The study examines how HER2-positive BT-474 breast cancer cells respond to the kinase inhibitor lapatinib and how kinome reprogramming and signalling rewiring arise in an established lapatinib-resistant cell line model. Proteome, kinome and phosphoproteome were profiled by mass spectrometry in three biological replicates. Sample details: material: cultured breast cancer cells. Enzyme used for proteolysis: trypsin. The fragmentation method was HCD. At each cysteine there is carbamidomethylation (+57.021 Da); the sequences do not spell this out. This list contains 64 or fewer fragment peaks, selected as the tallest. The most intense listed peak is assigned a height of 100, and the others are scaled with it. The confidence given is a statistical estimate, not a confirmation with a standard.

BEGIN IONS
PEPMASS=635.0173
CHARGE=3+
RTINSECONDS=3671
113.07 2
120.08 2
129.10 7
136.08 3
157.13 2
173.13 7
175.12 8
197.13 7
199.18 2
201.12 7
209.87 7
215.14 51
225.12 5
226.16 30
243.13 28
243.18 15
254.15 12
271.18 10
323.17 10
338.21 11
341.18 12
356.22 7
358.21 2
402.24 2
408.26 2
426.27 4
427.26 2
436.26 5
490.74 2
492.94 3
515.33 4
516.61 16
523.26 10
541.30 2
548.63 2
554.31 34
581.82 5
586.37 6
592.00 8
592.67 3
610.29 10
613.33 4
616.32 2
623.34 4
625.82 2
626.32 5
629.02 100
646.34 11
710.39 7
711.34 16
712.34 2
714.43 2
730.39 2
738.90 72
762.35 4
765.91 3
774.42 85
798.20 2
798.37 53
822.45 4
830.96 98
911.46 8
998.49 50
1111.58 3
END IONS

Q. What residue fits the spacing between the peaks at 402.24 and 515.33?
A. The two peaks differ by 113.09; this matches leucine or isoleucine (L/I), residue mass 113.08.

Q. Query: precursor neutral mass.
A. Neutral mass = 3 × (m/z − 1.00728) = 1902.030 Da.

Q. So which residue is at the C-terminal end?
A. That is arginine (R).

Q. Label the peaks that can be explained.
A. 175.12 is y1 +R, 402.24 is y3 +VQ, 515.33 is y4 +L, 586.37 is y5 +A, 714.43 is y6 +Q, 581.82 is y9^2+ +REY, 646.34 is y10^2+ +E, 710.39 is y11^2+ +K, 738.90 is y12^2+ +G, 774.42 is y13^2+ +A, 516.61 is y13^3+, 830.96 is y14^2+ +L, 554.31 is y14^3+, 592.00 is y15^3+ +I, 243.13 is b2 +EI, 356.22 is b3 +L, 427.26 is b4 +A, 730.39 is y12-NH3^2+, 765.91 is y13-NH3^2+, 822.45 is y14-NH3^2+, 225.12 is b2-H2O, 338.21 is b3-H2O, 215.14 is a2, 629.02 is precursor-H2O^3+, 136.08 is immonium Y

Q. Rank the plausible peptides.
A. EILAGKEREYQALVQR, probability 0.99